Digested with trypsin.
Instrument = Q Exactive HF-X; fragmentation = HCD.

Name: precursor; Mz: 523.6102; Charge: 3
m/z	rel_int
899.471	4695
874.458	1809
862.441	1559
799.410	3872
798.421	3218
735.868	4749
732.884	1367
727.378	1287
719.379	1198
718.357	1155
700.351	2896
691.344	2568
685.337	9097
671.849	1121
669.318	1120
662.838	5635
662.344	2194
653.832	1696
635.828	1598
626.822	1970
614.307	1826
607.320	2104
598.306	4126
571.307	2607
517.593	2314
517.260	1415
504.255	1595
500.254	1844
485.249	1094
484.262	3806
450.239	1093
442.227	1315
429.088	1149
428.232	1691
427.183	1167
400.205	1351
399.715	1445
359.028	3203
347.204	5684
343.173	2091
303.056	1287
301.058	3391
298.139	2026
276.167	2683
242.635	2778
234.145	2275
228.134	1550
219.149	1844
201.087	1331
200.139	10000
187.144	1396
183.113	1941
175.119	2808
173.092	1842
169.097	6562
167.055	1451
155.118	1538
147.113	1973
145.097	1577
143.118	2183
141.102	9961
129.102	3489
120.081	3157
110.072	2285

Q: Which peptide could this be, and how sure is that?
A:
1. NIQTLHSHYLQSK	firm

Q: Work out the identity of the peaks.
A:
| m/z | ion |
|---|---|
| 200.139 | a2 |
| 662.838 | y11-NH3^2 |
| 129.102 | y1-H2O |
| 110.072 | H immonium |
| 234.145 | y2 |
| 662.344 | y11-H2O^2 |
| 607.320 | y10^2 |
| 147.113 | y1 |
| 500.254 | y8^2 |
| 173.092 | y3-NH3^2 |
| 862.441 | y7 |
| 228.134 | b2 |
| 719.379 | y12-NH3^2 |

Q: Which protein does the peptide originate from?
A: Mitochondrial import inner membrane translocase subunit TIM16 (A0A0F7SMK7), residues 130 to 142.

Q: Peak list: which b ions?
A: b2.